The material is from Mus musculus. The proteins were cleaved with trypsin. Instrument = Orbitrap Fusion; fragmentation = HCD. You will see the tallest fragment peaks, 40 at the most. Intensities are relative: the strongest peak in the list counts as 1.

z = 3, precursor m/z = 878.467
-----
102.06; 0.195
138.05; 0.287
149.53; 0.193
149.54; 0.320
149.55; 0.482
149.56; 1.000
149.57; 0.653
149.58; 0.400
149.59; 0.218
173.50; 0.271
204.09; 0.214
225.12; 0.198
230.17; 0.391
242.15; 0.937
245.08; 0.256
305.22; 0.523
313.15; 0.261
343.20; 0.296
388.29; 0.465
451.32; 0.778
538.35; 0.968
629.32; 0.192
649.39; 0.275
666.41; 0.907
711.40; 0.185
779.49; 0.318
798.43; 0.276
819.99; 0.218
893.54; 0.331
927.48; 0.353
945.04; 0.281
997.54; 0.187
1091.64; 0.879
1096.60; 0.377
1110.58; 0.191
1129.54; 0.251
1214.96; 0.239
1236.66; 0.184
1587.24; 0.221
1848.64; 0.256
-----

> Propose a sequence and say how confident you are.
LQTASDESYK(+304.21)DPTNIQSK(+304.21)
Probability correct: 99%
Lower-ranked matches: none

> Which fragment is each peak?
102.06 [imm(E)], 225.12 [b2-NH3], 242.15 [b2], 245.08 [int(DE)], 305.22 [tag ion], 313.15 [int(PTN)], 343.20 [b3], 451.32 [y1], 538.35 [y2], 649.39 [y3-NH3], 666.41 [y3], 711.40 [int(YK(+304.21)D)], 779.49 [y4], 798.43 [int(SYK(+304.21)D)], 819.99 [y9++], 893.54 [y5], 945.04 [y11++], 1091.64 [y7], 1110.58 [y14++]

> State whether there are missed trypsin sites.
Yes; the enzyme missed 1, after K10.

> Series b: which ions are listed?
b2 and b3.

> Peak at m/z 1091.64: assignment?
The peak at m/z 1091.64 is the ion y7, which here means the last 7 residues (PTNIQSK), charge 1+.

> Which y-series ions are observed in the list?
y1, y2, y3, y4, y5, y7, y9, y11 and y14.